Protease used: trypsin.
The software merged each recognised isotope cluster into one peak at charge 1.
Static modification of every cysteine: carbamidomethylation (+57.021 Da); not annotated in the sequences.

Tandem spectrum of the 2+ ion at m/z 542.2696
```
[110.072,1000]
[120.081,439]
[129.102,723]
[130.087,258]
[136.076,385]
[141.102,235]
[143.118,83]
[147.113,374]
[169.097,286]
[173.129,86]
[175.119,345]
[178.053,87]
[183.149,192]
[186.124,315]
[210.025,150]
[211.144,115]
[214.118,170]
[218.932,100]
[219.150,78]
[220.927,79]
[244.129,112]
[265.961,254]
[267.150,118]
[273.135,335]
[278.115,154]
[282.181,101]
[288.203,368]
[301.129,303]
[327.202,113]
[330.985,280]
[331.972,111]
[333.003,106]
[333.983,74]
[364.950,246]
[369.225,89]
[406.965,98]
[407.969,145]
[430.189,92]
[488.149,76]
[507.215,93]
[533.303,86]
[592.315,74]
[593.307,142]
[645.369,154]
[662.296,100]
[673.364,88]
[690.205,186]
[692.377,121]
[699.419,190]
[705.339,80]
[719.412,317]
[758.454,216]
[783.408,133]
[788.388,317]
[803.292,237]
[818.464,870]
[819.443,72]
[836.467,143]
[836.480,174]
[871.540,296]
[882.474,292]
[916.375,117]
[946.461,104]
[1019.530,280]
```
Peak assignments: y_1 +K = 147.113, y_7 = 783.408, y_8 +Y = 946.461, b_2 +HY = 301.129, y_1-H2O = 129.102, y_1-NH3 = 130.087, y_7-CH4SO = 719.412, y_8-CH4SO = 882.474, b_3-H2O = 430.189, a_2 = 273.135, Imm-H = 110.072, Imm-F = 120.081, Imm-Y = 136.076
Call: HYFM[+15.9949]ATGLK, 0.90
Mods: oxidation on M4
Elemental formula: C50H74N12O13S
Theoretical neutral mass: 1082.5219 Da
Precursor error: +2.5 ppm
Matched intensity: 35%
Bonds covered: 3 of 8
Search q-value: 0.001
Neutral mass: 1082.525 Da